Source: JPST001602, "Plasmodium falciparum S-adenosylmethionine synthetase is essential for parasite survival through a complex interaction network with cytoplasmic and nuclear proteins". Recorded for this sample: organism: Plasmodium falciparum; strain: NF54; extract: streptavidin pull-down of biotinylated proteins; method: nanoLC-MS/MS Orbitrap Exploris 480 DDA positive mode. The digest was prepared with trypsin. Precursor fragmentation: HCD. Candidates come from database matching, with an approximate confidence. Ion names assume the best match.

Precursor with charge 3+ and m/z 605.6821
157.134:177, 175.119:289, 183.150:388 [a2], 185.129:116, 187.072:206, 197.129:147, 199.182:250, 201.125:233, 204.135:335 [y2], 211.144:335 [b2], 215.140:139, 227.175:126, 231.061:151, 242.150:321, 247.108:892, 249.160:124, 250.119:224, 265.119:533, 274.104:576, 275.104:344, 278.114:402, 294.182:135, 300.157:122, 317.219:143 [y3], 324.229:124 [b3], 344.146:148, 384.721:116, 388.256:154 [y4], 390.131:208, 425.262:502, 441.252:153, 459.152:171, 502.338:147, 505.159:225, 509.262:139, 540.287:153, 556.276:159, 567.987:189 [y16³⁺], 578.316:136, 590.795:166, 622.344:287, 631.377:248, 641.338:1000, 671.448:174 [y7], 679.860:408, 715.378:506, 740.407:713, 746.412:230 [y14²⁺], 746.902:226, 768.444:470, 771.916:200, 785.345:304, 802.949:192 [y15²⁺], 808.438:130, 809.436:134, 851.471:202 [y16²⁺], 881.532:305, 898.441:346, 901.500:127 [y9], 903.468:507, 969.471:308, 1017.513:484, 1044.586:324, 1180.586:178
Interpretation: IPLLEGYKDN(+0.98)GIIAIGK, fairly confident
Monoisotopic mass: 1814.0190 Da | Explained intensity: 15% | Residues whose order the peaks leave open: L4-K8, D9-N10, G11-I13, G16-K17